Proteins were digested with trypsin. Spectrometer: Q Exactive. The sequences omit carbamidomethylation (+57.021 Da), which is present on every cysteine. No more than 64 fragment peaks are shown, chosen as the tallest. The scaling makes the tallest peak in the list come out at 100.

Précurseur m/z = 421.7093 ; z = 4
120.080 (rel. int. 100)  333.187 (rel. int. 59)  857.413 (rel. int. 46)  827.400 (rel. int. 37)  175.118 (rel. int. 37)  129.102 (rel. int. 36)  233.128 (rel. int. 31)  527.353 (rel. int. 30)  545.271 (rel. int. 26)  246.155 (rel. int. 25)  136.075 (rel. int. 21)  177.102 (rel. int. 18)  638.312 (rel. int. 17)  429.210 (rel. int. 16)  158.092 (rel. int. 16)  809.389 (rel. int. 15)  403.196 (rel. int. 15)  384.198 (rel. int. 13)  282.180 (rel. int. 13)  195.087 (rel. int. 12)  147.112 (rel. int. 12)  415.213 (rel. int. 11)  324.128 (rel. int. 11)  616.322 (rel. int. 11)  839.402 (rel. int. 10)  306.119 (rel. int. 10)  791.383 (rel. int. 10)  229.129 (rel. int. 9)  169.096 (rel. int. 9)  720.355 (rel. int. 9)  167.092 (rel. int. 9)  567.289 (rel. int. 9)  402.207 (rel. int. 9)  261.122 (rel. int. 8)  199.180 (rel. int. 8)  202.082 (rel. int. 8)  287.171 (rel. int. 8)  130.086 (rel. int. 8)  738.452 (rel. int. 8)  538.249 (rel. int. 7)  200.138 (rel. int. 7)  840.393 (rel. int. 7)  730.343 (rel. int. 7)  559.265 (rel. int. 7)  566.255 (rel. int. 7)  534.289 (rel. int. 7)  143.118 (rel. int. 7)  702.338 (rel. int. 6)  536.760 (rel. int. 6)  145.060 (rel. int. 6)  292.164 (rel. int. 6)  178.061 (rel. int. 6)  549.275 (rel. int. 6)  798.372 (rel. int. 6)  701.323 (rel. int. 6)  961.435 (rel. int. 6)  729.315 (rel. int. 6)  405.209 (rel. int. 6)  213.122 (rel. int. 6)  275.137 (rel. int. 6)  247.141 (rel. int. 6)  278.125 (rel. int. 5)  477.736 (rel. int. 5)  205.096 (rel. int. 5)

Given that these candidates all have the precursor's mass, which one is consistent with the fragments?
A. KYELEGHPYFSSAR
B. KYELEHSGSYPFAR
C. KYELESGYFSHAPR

(A)
Matched b and y ions by option: 13 for A, 4 for B and 5 for C.

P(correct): 99%
Peak labels: 175.118 [y1], 246.155 [y2], 333.187 [y3], 567.289 [y5], 730.343 [y6], 827.400 [y7], 292.164 [b2], 534.289 [b4], 720.355 [b6], 857.413 [b7], 429.210 [b7++], 477.736 [b8++], 559.265 [b9++], 158.092 [y1-NH3], 229.129 [y2-NH3], 402.207 [y4-H2O], 549.275 [y5-H2O], 809.389 [y7-H2O], 275.137 [b2-NH3], 403.196 [b3-H2O], 702.338 [b6-H2O], 839.402 [b7-H2O], 840.393 [b7-NH3], 167.092 [internal GH-CO], 195.087 [internal GH], 233.128 [internal PY-CO], 261.122 [internal PY], 306.119 [internal EGH-H2O], 324.128 [internal EGH], 120.080 [imm(F)], 136.075 [imm(Y)]